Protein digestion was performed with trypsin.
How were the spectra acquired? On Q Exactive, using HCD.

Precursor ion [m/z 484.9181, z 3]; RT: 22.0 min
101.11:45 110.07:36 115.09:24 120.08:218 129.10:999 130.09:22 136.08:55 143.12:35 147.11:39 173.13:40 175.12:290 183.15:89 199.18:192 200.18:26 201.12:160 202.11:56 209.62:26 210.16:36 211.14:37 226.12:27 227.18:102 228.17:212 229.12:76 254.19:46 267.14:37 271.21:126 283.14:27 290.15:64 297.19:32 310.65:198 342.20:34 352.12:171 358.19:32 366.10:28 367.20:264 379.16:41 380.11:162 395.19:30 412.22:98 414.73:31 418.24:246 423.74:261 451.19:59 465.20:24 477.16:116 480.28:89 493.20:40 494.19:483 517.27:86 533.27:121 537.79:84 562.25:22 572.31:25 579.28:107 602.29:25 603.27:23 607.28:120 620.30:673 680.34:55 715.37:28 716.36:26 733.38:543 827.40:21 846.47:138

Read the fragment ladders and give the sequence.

A neutral mass of 1451.732 Da follows from the precursor at m/z 484.9181 with charge 3+.

Beginning at water plus a proton (19.018), read the y ions from the C-terminus:
y1 175.12: +156.10 = R
y2 290.15: +115.03 = D
y3 418.24: +128.09 = K
y4 533.27: +115.03 = D
y5 620.30: +87.03 = S
y6 733.38: +113.08 = L/I
y7 846.47: +113.09 = L/I
The gap from the last y ion to the whole peptide (MH+) is 606.27, which corresponds to an unread stretch

b ladder (N-terminus first), start = proton (1.007):
b2 228.17: +227.16 = possibly K + V (order not shown)
b3 379.16: +150.99 = C(+47.98)
b4 494.19: +115.03 = D
b5 607.28: +113.09 = L/I

These singly charged ions give only part of the sequence: (227.16 Da)C[+47.9847]DLLLSDKDR. Any L could be I.

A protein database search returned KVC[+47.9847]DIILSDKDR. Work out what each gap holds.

227.16 Da is KV, whose residues add up to 227.163.
Calculated mass 1451.729 Da; observed 1451.732 Da.

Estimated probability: 0.90
Marked peaks:
ion	m/z
a1	101.11
int. LS-CO	173.13
y1	175.12
int. II-CO	199.18
a2	200.18
int. LS	201.12
y3^2	209.62
b2-H2O	210.16
b2-NH3	211.14
int. II	227.18
b2	228.17
int. DI	229.12
y4^2	267.14
y2	290.15
y5^2	310.65
int. DII	342.20
y6-H2O^2	358.19
int. VC[+47.9847]D	366.10
y6^2	367.20
b3	379.16
int. C[+47.9847]DI	380.11
y7-H2O^2	414.73
y3	418.24
y7^2	423.74
b4-NH3	477.16
y8^2	480.28
int. C[+47.9847]DII	493.20
b4	494.19
y4	533.27
y9^2	537.79
a5	579.28
y5-H2O	602.29
y5-NH3	603.27
b5	607.28
y5	620.30
y6-H2O	715.37
y6-NH3	716.36
y6	733.38
y7	846.47